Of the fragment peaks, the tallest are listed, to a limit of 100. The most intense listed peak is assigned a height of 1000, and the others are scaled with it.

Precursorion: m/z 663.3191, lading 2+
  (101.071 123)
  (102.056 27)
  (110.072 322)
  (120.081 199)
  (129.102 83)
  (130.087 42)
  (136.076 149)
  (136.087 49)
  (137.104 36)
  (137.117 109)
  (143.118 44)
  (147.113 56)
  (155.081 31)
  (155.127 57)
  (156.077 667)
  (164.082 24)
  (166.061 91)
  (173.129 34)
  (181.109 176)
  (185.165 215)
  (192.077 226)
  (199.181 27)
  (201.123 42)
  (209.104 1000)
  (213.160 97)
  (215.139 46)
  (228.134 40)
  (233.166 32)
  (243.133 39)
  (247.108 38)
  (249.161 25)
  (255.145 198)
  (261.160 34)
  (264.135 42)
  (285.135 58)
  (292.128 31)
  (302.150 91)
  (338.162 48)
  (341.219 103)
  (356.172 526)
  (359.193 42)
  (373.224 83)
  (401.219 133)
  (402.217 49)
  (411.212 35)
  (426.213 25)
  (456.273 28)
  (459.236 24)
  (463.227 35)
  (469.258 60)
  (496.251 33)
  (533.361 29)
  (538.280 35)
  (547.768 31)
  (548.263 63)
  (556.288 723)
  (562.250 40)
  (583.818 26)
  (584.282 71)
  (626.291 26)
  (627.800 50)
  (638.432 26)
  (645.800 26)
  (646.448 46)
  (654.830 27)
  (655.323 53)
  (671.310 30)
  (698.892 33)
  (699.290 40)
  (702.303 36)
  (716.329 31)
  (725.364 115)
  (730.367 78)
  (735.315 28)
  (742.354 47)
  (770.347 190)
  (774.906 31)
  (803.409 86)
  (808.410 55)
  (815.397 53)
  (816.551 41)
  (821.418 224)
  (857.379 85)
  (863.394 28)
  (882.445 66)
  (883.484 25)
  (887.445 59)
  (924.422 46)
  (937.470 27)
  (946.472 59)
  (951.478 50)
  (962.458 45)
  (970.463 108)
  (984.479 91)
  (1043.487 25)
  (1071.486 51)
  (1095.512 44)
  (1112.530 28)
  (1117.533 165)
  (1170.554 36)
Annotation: {"209.104": "b2", "556.288": "y5", "156.077": "y1", "356.172": "b3", "110.072": "imm(H)", "120.081": "imm(F)", "255.145": "y2", "770.347": "b7", "181.109": "a2", "1117.533": "y10", "401.219": "PGFV internal", "970.463": "y9", "302.150": "PGF internal", "857.379": "y8", "584.282": "b5", "469.258": "b4", "285.135": "HF internal", "655.323": "b6", "1071.486": "b10", "627.800": "y11++", "402.217": "y3", "338.162": "b3-H2O", "742.354": "y7", "924.422": "b9", "1170.554": "b11", "261.160": "FL internal", "233.166": "FL-CO internal", "155.081": "PG internal", "671.310": "y6", "459.236": "y4"}
Ranking:
* AHFLDADPGFVH [secure]
Precursor mass error: +2.7 ppm | Intensity explained: 57% | Bonds covered: 11 of 11 | Protein's organism: Homo sapiens | Order not fixed by the main ion series: none

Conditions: The analysed material came from Homo sapiens. Tandem mass spectra were obtained by HCD.